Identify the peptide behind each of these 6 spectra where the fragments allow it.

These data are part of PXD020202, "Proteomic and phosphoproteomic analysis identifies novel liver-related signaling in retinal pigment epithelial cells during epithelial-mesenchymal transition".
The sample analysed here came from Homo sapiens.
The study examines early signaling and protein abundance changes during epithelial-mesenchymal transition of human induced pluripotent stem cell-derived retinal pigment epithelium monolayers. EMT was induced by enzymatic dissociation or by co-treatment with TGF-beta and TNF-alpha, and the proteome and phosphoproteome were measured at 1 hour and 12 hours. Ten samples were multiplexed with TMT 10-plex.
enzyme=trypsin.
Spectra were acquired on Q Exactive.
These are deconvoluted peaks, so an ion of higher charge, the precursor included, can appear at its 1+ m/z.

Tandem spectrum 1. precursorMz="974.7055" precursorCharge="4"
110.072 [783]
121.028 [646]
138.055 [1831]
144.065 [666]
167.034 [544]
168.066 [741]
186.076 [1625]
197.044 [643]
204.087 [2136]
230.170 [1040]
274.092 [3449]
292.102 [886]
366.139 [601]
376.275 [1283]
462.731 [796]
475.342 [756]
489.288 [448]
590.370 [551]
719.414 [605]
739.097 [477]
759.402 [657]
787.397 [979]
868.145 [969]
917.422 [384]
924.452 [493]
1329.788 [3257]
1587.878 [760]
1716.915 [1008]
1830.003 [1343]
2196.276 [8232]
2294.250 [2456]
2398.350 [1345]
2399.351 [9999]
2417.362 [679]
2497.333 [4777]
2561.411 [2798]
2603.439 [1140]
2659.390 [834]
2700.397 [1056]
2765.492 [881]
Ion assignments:
mz,ion
376.275,y1
1329.788,y7
1587.878,y9
1716.915,y10
1830.003,y11
917.422,b6-H3PO4
230.170,tag ion
Candidate: [+229.1629]-SIS[+79.9663]C[+57.0215]EEATC[+57.0215]SDTSESILEEEPQENQK[+229.1629]K[+229.1629] (less likely, 30%); [+229.1629]-S[+79.9663]ISC[+57.0215]EEATC[+57.0215]SDTSESILEEEPQENQK[+229.1629]K[+229.1629] (less likely, 20%)

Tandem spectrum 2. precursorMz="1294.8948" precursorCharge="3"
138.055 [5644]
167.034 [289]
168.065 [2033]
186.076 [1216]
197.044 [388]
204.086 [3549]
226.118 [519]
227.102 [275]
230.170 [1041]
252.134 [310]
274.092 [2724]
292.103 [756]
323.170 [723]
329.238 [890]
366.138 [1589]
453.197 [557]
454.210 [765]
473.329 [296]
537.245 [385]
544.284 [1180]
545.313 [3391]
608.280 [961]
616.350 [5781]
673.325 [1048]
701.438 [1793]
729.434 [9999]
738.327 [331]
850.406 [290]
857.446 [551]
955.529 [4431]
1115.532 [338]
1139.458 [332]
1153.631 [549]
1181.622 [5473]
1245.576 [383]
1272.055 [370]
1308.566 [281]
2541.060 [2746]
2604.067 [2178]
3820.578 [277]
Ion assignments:
mz,ion
537.245,y4
608.280,y5
850.406,y7
1308.566,y11
329.238,b1
545.313,b3
616.350,b4
729.434,b5
955.529,b7
1181.622,b9
544.284,y5-CH4SO
673.325,y6-CH4SO
857.446,y8-CH4SO
1115.532,y10-CH4SO
2604.067,y24-H3PO4
701.438,a5
1153.631,a9
226.118,int. PGA
227.102,int. PE
252.134,int. PPG
323.170,int. PPGA
453.197,int. PEPE
454.210,int. PPGAM
230.170,tag ion
Candidate: [+229.1629]-VTDALPEPEPPGAMAAS[+79.9663]EDEEEEEEALEAM[+15.9949]QSR (highly likely, 90%)

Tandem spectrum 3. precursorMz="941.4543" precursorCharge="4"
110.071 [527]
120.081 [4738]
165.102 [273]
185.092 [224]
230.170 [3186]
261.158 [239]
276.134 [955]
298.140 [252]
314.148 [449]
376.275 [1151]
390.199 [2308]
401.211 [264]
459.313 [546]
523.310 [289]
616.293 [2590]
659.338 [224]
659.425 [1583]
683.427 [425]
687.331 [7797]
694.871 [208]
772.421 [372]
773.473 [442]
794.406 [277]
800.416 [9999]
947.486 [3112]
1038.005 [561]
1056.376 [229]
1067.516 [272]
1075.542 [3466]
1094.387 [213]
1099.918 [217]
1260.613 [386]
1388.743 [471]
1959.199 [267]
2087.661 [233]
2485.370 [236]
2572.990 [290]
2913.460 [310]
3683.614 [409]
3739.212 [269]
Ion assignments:
mz,ion
376.275,y1
390.199,b1
616.293,b3
687.331,b4
800.416,b5
947.486,b6
1075.542,b7
659.338,a4
772.421,a5
261.158,int. LF
276.134,int. FQ
298.140,int. PEA
110.071,Imm-H
120.081,Imm-F
230.170,tag ion
Candidate: [+229.1629]-C[+57.0215]PEALFQPC[+57.0215]FLGMESC[+57.0215]GIHETTFNSIMK[+229.1629] (highly likely, 90%)

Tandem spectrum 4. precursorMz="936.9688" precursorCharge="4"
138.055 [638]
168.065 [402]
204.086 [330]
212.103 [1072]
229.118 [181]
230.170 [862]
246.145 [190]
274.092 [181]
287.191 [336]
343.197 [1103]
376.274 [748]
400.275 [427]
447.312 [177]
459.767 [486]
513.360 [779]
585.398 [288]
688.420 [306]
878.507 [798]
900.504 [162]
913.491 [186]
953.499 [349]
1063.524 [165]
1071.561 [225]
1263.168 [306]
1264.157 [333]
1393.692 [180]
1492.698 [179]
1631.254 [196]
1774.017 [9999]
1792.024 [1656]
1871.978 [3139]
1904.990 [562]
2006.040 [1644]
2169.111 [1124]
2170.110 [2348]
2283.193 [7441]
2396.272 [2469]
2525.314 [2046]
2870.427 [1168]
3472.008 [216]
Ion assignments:
mz,ion
246.145,y2
343.197,y3
459.767,b4^2+
953.499,b11^2+
2170.110,b13
2283.193,b14
2396.272,b15
2525.314,b16
1263.168,b16^2+
2870.427,b19
229.118,y2-NH3
212.103,int. NP
230.170,tag ion
Candidate: [+229.1629]-K[+229.1629]SEDEEDAAK[+229.1629]DTYIIEC[+57.0215]QGIGM[+15.9949]TNPNL (highly likely, 90%)

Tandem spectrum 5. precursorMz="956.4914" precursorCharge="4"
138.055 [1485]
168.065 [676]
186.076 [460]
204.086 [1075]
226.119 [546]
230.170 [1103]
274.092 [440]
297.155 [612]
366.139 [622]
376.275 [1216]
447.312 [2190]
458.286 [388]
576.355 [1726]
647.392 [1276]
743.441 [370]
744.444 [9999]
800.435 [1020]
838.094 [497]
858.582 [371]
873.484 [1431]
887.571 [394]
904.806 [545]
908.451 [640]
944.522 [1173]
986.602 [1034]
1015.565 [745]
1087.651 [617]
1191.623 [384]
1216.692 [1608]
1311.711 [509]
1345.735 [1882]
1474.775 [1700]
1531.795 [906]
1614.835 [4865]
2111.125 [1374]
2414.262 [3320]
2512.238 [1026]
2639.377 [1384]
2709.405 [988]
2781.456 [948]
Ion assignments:
mz,ion
376.275,y1
447.312,y2
576.355,y3
647.392,y4
744.444,y5
873.484,y6
944.522,y7
1015.565,y8
1311.711,y11
2111.125,y16
458.286,b5^2+
986.602,b6
1087.651,b7
1216.692,b8
1345.735,b9
1474.775,b10
1531.795,b11
2512.238,b17
1614.835,b12-H3PO4
2414.262,b17-H3PO4
2639.377,b19-H3PO4
2781.456,b21-H3PO4
226.119,int. PQ
297.155,int. PQA
800.435,int. PK[+229.1629]ESE
230.170,tag ion
Candidate: [+229.1629]-K[+229.1629]AEGAATEEEGT[+79.9663]PK[+229.1629]ESEPQAAAEPAEAK[+229.1629] (highly likely, 85%); [+229.1629]-K[+229.1629]AEGAATEEEGTPK[+229.1629]ES[+79.9663]EPQAAAEPAEAK[+229.1629] (less likely, 15%)

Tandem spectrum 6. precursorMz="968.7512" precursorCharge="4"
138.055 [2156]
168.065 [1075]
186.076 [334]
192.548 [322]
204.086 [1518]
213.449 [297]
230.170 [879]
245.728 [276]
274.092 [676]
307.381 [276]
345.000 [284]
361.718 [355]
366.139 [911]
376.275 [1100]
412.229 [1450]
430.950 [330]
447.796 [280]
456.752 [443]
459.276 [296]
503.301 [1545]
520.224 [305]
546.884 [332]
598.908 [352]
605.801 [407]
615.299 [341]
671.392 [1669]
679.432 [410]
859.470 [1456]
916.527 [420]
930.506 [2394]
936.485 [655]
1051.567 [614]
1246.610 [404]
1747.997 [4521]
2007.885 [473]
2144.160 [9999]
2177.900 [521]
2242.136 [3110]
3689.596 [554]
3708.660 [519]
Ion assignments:
mz,ion
376.275,y1
679.432,y4
1051.567,y7
1747.997,y11
2242.136,y15
503.301,b3
671.392,b5
859.470,b7
930.506,b8
1246.610,b11
2144.160,y15-H3PO4
230.170,tag ion
Candidate: [+229.1629]-ATTPASTANSDVATIPTDT[+79.9663]PLK[+229.1629]EENEGFVK[+229.1629] (about even, 50%); [+229.1629]-ATTPASTANSDVATIPT[+79.9663]DTPLK[+229.1629]EENEGFVK[+229.1629] (less likely, 35%)